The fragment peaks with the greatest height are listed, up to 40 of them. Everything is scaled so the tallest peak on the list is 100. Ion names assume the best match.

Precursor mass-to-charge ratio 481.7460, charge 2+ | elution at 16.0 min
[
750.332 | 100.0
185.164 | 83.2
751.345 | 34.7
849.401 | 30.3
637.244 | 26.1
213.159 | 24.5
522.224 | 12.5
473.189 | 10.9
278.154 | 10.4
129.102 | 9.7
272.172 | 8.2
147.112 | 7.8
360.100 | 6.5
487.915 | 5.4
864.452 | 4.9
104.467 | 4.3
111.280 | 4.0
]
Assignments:
| m/z | ion |
|---|---|
| 147.112 | y1 |
| 278.154 | y2 |
| 522.224 | y4 |
| 637.244 | y5 |
| 750.332 | y6 |
| 849.401 | y7 |
| 213.159 | b2 |
| 129.102 | y1-H2O |
| 185.164 | a2 |
| 360.100 | internal DDE |
| 473.189 | internal IDDE |
Best hit: IVIDDEMK
Estimated probability: 99%
Cleavages seen: 6 of 7
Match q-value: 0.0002
Protein's organism: Eubacterium maltosivorans
Order not shown by the fragments: D5-E6

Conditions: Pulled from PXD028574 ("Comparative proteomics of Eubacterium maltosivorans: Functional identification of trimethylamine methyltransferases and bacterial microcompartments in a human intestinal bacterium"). Sample from Eubacterium maltosivorans. Sample details: material: cells; medium: basal medium with 2.5 g/L peptone and 2.5 g/L yeast extract; time: late exponential phase. The digest was prepared with trypsin. Acquired on Orbitrap Exploris 480 with HCD.